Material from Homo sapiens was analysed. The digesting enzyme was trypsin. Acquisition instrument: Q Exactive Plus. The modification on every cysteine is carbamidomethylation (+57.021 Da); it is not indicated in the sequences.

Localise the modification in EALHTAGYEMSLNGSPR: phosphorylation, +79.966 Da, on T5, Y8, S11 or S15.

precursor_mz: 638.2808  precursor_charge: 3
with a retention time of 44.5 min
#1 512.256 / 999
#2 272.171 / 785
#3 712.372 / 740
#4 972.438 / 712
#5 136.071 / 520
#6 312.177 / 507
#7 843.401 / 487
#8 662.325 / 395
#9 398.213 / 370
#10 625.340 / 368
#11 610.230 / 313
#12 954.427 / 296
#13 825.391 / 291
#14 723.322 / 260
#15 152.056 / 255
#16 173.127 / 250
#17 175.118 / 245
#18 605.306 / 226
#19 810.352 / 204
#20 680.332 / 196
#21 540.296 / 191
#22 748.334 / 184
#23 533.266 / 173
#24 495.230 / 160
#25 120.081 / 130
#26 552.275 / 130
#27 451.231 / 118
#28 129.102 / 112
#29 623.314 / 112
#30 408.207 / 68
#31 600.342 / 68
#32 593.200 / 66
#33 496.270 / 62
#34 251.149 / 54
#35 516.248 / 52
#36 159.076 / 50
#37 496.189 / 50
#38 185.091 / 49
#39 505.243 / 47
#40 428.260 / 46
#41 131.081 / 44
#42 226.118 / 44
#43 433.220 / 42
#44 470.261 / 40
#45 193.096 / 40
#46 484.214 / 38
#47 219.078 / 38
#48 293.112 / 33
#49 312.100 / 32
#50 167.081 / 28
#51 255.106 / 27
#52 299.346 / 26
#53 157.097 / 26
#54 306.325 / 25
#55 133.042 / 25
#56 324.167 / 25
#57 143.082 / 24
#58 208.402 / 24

y4 at 496.189, y5 at 610.230 and y6 at 723.322 will fit S15 but will not fit S11. Supporting ion data: y5 at 610.230, y6 at 723.322 and y7 at 810.352. Fit: S15, not Y8. S15 fits y5 at 610.230, y6 at 723.322 and y7 at 810.352; the alternative, T5, fails to. The modification is on S15: EALHTAGYEMSLNGS[+79.9663]PR.

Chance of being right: 0.99
Ions assigned: [(175.12, "y1"), (272.17, "y2"), (496.19, "y4"), (610.23, "y5"), (723.32, "y6"), (810.35, "y7"), (451.23, "b4"), (226.12, "b4^2"), (552.28, "b5"), (623.31, "b6"), (680.33, "b7"), (843.40, "b8"), (972.44, "b9"), (398.21, "y4-H3PO4"), (512.26, "y5-H3PO4"), (593.20, "y5-NH3"), (625.34, "y6-H3PO4"), (712.37, "y7-H3PO4"), (433.22, "b4-H2O"), (605.31, "b6-H2O"), (662.33, "b7-H2O"), (825.39, "b8-H2O"), (954.43, "b9-H2O"), (219.08, "internal MS"), (251.15, "internal LH"), (293.11, "internal YE")]